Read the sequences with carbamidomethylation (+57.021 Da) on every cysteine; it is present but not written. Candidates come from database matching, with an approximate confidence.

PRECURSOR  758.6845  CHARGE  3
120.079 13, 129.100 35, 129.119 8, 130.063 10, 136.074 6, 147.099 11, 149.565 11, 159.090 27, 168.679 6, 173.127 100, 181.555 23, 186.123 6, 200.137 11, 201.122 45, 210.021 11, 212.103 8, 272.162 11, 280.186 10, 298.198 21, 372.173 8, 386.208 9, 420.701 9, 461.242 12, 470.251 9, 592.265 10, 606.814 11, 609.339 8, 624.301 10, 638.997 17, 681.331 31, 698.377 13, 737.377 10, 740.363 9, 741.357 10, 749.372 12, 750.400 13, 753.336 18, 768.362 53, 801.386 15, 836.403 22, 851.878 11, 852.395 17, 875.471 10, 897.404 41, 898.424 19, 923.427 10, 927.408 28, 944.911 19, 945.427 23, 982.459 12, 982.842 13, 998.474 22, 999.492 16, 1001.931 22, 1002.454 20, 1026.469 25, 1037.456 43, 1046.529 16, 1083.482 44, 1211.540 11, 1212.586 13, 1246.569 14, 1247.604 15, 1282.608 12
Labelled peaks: 461.242 y4 | 624.301 y5 | 681.331 y6 | 768.362 y7 | 897.404 y8 | 1083.482 y9 | 1282.608 y11 | 851.878 y14²⁺ | 944.911 y15²⁺ | 1001.931 y16²⁺ | 1037.456 y17²⁺ | 201.122 b2 | 272.162 b3 | 386.208 b4 | 173.127 a2 | 200.137 internal AK | 136.074 Imm-Y | 159.090 Imm-W
Match: SLANWM[Oxidation]CLAKWESGYNTRA (prob. 0.99)
Modifications: oxidation on M6; Calculated mass: 2273.0358 Da; Precursor mass error: -1.8 ppm; Bond coverage: 11 of 18; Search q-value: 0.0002; Taxon: Homo sapiens; Neutral mass: 2273.032 Da; Residues whose order the peaks leave open: S1-L2, M6-L8, A9-K10, N16-A19

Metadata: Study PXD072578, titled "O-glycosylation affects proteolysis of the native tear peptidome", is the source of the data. Sample: Homo sapiens. Recorded for this sample: material: tear fluid; extract: endogenous peptides (10 kDa filtrate). The samples were not digested with a protease. The peptide ions were fragmented by HCD; the mass spectrometer was Orbitrap Eclipse.